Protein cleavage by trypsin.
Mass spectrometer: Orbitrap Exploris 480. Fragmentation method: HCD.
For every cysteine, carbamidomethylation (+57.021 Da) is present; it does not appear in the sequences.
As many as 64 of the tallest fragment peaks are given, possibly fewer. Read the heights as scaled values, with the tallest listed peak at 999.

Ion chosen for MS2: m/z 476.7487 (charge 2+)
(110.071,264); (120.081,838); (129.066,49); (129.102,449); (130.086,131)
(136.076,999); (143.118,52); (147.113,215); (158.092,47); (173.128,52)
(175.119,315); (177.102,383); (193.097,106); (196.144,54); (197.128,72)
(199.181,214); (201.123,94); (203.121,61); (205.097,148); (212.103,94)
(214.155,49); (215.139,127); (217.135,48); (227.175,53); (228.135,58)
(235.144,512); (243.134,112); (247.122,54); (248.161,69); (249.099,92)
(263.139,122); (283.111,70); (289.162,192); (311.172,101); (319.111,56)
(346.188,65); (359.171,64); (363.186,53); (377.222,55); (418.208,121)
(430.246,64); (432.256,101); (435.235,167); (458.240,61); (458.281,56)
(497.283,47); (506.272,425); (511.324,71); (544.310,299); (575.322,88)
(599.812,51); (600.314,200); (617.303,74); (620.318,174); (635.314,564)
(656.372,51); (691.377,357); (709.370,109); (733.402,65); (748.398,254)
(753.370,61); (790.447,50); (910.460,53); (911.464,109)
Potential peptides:
- GFIEAPYR	99%
Mods: none | Calculated monoisotopic mass: 951.4814 Da | Precursor mass error: +1.5 ppm | Bond coverage: 5 of 7 | Species: Dehalobacter restrictus | Termini: one end was not made by the enzyme | Residues the ladder does not order: G1-F2, P6-Y7
Fragment annotation: 175.119 [y1 +R], 435.235 [y3 +PY], 506.272 [y4 +A], 635.314 [y5 +E], 748.398 [y6 +I], 205.097 [b2 +GF], 158.092 [y1-NH3], 418.208 [y3-NH3], 617.303 [y5-H2O], 177.102 [a2], 215.139 [int IE-CO], 243.134 [int IE], 120.081 [immonium F], 136.076 [immonium Y]